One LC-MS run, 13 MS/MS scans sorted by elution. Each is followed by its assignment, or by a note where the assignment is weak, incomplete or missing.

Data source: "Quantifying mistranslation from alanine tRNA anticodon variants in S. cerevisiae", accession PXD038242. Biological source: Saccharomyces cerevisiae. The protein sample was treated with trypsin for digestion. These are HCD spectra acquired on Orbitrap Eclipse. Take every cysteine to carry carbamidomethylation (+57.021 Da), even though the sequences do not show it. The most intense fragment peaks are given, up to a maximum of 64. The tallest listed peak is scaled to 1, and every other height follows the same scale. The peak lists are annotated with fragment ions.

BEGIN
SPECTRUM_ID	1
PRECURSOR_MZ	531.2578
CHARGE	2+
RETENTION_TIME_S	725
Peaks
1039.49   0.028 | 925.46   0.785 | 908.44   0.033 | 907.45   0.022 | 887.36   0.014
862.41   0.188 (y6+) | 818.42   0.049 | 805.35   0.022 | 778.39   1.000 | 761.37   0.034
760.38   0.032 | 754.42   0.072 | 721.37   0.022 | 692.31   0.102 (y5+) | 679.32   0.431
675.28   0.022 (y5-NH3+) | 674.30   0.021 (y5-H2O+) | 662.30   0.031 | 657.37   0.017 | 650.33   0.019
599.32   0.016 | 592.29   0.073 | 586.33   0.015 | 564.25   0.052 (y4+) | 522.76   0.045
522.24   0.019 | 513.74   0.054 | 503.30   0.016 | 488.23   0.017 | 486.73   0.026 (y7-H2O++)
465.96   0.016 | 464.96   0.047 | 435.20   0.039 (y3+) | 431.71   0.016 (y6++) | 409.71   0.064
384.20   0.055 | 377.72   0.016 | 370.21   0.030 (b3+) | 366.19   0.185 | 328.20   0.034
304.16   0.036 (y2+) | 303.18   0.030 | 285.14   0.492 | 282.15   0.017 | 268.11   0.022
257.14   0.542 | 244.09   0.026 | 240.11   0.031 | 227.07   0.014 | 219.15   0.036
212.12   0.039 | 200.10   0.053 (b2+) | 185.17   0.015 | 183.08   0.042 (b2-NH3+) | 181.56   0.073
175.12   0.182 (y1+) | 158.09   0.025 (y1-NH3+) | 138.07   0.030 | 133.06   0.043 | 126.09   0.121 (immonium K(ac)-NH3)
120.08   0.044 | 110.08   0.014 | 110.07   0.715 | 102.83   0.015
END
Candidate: AQK(ac)QEMER
Est. probability: 0.90
Explained intensity: 15%
Cleavages seen: 6 of 7
From protein: 60S ribosomal export protein NMD3 (NMD3, P38861)

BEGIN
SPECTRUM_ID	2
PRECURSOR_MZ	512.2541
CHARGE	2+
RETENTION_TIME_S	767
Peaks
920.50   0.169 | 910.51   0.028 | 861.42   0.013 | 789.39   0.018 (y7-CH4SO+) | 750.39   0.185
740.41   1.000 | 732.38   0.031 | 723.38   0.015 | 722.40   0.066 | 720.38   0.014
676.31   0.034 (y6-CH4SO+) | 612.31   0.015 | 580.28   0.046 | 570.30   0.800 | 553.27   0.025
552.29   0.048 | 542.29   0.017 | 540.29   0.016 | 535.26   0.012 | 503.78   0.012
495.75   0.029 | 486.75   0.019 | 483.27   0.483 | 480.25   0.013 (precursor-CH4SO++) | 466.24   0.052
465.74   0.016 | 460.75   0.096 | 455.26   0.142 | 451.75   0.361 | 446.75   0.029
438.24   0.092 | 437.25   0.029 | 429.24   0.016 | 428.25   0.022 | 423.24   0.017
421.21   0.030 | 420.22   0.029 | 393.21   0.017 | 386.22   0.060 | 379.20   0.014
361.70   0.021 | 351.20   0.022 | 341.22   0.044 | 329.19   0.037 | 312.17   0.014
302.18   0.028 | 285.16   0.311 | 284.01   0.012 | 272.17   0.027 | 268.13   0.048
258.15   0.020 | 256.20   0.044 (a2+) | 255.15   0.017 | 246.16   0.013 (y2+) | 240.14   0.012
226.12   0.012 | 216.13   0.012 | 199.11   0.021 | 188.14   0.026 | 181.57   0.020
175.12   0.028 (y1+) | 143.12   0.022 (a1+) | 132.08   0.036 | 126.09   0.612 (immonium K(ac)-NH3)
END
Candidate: K(ac)LM(ox)M(ox)AEAR
Est. probability: 0.90
Explained intensity: 14%
Cleavages seen: 2 of 7
From protein: Transcription elongation factor SPT6 (SPT6, P23615)

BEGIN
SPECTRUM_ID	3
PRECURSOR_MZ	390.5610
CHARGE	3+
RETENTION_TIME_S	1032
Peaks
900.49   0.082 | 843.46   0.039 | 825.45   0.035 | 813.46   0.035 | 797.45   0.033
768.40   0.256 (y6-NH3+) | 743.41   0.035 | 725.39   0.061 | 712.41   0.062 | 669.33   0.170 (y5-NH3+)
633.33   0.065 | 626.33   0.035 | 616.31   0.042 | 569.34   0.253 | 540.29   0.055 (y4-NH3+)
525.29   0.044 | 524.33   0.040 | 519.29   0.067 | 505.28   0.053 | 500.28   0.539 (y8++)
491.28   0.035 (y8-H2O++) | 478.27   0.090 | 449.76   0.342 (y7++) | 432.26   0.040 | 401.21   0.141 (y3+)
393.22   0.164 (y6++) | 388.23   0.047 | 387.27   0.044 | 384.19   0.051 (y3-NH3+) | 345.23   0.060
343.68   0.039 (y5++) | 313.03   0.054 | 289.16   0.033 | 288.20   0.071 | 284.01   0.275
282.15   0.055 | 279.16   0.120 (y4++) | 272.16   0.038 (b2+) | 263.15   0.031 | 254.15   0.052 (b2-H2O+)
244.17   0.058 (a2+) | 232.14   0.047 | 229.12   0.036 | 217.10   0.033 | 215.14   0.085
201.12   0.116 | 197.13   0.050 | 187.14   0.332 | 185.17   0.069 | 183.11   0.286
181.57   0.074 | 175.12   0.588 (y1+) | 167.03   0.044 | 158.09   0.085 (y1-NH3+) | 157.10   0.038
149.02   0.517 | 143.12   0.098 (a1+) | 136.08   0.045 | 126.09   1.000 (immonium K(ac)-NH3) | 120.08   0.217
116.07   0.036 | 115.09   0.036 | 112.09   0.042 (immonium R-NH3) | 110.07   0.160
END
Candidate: K(ac)TIVERPER
Est. probability: 0.99
Explained intensity: 49%
Cleavages seen: 7 of 8
From protein: Histone deacetylase HOS3 (HOS3, Q02959)
Probably mixed in: FNSSIGR/2 at m/z 390.70, with y2+ 232.14, y3+ 345.23, y4+ 432.26, y5+ 519.29, y6+ 633.33

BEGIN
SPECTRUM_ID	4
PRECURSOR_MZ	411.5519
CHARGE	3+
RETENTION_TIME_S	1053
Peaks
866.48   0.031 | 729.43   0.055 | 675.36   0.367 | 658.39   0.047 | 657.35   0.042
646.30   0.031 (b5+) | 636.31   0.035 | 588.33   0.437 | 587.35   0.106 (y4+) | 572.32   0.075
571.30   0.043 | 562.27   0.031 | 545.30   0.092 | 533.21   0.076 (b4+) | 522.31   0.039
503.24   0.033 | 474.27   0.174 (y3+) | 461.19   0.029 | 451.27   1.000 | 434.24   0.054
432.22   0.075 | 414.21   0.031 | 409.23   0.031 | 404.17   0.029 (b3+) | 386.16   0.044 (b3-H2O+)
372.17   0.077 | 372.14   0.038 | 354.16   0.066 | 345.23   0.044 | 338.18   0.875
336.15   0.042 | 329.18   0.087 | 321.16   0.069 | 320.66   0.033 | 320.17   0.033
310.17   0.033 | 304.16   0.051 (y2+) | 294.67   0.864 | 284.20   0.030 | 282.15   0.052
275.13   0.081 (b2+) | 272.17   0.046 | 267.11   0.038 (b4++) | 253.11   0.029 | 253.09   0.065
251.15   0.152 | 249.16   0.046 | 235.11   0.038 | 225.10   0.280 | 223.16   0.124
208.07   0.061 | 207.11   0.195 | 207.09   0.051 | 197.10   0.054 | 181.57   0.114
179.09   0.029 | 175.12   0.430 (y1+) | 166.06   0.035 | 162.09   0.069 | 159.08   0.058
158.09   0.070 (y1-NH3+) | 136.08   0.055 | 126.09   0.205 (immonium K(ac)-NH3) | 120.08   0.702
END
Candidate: HHEELLK(ac)ER
Est. probability: 0.90
Explained intensity: 16%
Cleavages seen: 7 of 8
From protein: Serine/threonine-protein kinase HRK1 (HRK1, Q08732)

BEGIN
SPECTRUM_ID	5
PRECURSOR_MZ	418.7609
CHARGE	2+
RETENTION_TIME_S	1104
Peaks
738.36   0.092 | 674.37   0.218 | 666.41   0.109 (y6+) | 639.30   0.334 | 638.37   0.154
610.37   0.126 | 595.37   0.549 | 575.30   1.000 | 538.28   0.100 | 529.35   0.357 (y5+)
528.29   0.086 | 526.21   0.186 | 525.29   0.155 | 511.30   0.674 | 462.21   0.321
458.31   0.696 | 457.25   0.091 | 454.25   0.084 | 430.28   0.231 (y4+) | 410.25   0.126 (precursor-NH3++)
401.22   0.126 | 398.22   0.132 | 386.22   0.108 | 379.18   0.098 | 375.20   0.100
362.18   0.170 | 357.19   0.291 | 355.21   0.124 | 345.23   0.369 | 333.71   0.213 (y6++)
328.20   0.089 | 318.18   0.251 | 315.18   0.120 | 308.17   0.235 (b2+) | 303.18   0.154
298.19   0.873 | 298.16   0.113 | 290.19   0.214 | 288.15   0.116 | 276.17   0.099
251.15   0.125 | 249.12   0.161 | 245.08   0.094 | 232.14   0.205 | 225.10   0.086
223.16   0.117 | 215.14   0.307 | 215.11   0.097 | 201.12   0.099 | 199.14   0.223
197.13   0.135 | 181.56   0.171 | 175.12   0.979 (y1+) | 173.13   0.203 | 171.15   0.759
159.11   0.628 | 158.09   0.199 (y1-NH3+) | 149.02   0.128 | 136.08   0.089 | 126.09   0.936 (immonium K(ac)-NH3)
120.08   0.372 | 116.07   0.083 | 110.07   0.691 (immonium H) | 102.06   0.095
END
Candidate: K(ac)HVAALR
Est. probability: 0.98
Explained intensity: 24%
Cleavages seen: 4 of 6

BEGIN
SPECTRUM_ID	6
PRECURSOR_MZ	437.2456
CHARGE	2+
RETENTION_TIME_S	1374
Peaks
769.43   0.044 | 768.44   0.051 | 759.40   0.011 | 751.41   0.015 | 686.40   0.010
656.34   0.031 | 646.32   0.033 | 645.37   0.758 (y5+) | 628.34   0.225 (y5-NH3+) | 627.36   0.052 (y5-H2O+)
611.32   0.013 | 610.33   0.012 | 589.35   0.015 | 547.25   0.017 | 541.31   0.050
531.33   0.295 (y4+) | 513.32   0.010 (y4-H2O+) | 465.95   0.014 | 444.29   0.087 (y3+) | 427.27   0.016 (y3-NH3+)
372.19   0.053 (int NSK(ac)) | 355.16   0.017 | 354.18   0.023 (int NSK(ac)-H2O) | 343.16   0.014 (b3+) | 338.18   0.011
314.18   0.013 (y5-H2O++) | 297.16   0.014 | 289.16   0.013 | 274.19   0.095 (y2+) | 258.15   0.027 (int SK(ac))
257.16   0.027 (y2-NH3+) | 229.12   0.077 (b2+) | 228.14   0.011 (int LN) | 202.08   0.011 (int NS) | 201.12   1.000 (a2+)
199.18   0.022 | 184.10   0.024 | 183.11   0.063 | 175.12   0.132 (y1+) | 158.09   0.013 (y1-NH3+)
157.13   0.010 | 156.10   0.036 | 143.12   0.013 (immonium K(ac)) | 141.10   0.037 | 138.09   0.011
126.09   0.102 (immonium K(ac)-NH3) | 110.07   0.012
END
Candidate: DLNSK(ac)VR
Est. probability: 0.99
Explained intensity: 84%
Cleavages seen: 5 of 6
From protein: V-type proton ATPase subunit a, vacuolar isoform (VPH1, P32563)

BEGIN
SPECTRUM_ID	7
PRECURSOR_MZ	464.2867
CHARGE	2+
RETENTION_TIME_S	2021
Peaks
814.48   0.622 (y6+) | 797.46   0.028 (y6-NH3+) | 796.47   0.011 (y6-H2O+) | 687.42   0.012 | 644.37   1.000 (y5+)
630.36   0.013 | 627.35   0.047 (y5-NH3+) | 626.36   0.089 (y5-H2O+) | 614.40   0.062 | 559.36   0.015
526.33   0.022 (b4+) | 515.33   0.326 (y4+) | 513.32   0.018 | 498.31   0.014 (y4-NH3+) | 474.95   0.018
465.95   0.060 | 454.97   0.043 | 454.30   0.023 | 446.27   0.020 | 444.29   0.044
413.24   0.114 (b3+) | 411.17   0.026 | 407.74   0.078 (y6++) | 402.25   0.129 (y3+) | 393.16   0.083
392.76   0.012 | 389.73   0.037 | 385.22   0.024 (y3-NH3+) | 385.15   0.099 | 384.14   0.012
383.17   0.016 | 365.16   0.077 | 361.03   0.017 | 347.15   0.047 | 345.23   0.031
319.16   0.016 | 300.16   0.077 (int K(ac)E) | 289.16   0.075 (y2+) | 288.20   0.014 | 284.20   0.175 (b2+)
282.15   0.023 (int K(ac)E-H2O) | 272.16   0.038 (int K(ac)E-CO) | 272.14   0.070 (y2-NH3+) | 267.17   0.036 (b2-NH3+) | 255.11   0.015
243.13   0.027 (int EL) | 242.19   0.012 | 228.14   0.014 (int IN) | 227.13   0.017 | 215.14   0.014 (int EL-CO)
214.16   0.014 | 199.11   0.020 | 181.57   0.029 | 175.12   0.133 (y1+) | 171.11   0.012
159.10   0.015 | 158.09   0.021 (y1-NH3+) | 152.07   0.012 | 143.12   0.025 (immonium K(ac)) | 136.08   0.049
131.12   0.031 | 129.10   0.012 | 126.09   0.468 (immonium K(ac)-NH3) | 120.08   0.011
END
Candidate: IK(ac)ELINR
Est. probability: 0.70
Close rivals: LK(ac)ELINR [0.30]

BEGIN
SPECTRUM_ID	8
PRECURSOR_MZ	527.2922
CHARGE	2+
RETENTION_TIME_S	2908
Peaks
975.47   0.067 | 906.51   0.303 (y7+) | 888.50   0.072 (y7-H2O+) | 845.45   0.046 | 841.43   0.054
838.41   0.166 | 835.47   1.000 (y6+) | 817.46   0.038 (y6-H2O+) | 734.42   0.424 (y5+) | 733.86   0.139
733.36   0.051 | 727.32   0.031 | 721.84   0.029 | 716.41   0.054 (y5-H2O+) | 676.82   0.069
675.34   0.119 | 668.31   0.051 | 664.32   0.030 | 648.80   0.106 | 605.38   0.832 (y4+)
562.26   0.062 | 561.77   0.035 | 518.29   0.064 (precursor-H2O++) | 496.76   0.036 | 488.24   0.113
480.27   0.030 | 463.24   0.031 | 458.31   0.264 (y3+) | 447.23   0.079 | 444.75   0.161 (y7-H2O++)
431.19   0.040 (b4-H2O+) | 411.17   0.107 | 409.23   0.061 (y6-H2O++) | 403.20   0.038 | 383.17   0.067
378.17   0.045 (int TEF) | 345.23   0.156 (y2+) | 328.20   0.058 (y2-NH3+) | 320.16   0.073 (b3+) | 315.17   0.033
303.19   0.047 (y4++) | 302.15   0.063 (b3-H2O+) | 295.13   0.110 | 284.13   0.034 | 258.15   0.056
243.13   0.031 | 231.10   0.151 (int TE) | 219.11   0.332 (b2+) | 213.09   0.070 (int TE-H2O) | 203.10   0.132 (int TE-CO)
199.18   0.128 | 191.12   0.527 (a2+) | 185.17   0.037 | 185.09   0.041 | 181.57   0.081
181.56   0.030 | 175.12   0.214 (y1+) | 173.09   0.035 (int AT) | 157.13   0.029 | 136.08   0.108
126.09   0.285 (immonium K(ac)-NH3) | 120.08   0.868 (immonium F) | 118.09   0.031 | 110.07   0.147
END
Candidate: FATEFIK(ac)R
Est. probability: 0.99
Explained intensity: 72%
Cleavages seen: 7 of 7
From protein: Protein SMY2 (SMY2, P32909)

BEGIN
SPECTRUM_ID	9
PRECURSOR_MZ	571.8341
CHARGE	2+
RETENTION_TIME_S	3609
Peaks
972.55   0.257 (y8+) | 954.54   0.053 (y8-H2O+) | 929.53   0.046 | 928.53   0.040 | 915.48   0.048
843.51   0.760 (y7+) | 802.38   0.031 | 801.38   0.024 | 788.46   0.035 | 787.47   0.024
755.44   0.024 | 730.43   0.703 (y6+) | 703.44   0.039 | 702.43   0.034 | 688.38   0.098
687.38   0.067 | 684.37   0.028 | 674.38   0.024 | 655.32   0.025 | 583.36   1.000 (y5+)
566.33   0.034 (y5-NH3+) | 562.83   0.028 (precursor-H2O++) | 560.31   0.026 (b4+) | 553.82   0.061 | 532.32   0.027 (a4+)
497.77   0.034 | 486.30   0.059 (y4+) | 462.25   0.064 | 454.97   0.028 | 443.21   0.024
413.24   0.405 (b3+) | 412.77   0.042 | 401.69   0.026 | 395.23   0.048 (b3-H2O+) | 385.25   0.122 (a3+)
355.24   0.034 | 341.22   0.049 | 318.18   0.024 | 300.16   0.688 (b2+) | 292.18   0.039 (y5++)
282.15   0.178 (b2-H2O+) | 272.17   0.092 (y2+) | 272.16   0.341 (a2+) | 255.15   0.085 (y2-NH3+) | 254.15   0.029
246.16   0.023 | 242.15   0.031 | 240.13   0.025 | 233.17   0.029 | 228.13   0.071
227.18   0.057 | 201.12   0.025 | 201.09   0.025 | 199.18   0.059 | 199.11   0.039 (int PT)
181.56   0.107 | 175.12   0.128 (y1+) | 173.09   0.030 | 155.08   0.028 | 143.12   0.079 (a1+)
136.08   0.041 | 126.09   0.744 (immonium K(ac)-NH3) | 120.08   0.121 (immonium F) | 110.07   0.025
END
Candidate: K(ac)EIFPTIPR
Est. probability: 0.99
Explained intensity: 79%
Cleavages seen: 7 of 8
From protein: Bud site selection protein 3 (BUD3, P25558)

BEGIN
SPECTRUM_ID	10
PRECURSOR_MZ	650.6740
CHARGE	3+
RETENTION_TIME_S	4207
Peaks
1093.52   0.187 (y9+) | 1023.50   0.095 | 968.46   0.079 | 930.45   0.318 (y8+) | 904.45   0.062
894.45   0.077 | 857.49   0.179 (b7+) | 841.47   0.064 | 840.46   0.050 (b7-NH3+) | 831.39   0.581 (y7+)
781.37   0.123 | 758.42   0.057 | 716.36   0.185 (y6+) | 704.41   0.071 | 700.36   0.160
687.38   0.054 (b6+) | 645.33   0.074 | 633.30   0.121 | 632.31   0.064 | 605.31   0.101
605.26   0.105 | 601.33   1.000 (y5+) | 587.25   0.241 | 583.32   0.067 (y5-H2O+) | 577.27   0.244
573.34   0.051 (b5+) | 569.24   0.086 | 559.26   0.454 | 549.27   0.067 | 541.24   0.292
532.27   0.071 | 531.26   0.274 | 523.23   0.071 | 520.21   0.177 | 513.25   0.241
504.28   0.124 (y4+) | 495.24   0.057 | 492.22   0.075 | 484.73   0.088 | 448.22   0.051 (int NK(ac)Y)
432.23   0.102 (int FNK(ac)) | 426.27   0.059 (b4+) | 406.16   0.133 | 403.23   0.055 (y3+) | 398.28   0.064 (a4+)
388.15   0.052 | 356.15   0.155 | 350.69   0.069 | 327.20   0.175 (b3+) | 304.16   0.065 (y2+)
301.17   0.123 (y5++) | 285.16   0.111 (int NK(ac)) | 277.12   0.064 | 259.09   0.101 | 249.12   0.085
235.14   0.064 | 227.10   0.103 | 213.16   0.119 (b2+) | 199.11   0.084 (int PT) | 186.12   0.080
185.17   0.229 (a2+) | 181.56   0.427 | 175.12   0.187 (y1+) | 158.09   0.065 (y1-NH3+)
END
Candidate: VLNVFNK(ac)YVDDPTVER
Est. probability: 0.99
Explained intensity: 46%
Cleavages seen: 14 of 15
From protein: ARF guanine-nucleotide exchange factor 1 (GEA1, P47102)

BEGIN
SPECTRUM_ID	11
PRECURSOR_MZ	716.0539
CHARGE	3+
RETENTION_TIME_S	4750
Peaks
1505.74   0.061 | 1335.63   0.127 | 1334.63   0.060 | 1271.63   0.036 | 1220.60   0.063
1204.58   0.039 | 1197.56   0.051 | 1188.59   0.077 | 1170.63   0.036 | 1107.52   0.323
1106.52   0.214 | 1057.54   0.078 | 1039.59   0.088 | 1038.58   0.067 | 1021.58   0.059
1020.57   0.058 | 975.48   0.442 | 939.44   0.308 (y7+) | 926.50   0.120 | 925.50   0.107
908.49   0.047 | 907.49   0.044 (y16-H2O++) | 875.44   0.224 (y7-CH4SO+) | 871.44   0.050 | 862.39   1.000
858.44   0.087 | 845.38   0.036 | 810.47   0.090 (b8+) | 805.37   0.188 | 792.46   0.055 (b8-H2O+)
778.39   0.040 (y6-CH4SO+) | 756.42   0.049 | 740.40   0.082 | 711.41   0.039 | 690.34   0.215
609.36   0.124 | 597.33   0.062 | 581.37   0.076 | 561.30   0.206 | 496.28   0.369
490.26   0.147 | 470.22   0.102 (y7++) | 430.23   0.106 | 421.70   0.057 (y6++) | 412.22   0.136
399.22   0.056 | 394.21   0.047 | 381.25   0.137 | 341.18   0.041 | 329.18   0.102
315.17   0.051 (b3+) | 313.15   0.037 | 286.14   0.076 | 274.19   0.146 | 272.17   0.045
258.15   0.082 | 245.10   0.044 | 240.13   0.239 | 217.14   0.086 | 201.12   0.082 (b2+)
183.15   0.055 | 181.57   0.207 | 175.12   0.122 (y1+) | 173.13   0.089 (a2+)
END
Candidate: TVNITPLALANVPPPM(ox)YYR
Est. probability: 0.90
Explained intensity: 16%
Cleavages seen: 6 of 18
From protein: Elongator complex protein 1 (IKI3, Q06706)

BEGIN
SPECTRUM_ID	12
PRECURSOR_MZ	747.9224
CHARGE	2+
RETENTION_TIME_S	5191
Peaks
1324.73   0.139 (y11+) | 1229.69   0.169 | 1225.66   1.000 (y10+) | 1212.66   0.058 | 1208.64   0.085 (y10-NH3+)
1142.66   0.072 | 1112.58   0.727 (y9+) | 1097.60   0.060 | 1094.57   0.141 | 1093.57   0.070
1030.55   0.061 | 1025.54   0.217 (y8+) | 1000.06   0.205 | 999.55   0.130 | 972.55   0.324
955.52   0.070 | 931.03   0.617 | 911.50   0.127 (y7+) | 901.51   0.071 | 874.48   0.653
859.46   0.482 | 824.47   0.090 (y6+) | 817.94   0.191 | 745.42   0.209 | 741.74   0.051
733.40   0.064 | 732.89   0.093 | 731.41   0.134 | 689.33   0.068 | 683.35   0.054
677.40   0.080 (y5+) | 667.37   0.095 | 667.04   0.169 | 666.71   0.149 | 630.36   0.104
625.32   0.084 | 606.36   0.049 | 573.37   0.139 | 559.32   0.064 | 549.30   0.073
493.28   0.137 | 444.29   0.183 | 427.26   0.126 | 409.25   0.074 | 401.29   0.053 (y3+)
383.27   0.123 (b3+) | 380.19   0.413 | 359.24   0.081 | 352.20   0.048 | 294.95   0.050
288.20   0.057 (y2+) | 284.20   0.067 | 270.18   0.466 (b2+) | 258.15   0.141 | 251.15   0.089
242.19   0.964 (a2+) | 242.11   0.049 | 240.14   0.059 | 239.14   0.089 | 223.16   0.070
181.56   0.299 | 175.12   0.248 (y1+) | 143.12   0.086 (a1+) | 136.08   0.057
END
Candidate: K(ac)VISNSFFELLR
Est. probability: 0.99
Explained intensity: 39%
Cleavages seen: 10 of 11
From protein: Nucleolar pre-ribosomal-associated protein 1 (URB1, P34241)

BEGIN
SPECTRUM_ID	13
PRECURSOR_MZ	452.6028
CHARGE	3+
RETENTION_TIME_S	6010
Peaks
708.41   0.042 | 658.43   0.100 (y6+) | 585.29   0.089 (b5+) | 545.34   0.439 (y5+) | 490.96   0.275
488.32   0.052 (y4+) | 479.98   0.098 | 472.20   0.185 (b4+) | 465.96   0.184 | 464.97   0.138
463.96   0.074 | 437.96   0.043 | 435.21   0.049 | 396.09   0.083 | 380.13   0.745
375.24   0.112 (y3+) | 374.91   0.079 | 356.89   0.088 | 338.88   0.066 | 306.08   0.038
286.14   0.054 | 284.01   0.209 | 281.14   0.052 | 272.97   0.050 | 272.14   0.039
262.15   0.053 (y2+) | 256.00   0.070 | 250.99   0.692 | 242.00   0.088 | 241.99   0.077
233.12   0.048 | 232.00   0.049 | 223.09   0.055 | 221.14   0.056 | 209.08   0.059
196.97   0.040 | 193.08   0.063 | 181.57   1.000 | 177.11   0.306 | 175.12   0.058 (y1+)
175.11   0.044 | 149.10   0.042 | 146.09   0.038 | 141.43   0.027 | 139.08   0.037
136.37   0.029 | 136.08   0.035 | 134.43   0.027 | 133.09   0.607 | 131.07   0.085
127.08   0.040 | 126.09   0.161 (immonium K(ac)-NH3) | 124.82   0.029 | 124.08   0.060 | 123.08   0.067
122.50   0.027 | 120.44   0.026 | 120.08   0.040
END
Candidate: DAK(ac)DLLIGLLSR
Est. probability: 0.85
Explained intensity: 17%
Cleavages seen: 8 of 11
From protein: Serine/threonine-protein kinase YPK1 (YPK1, P12688)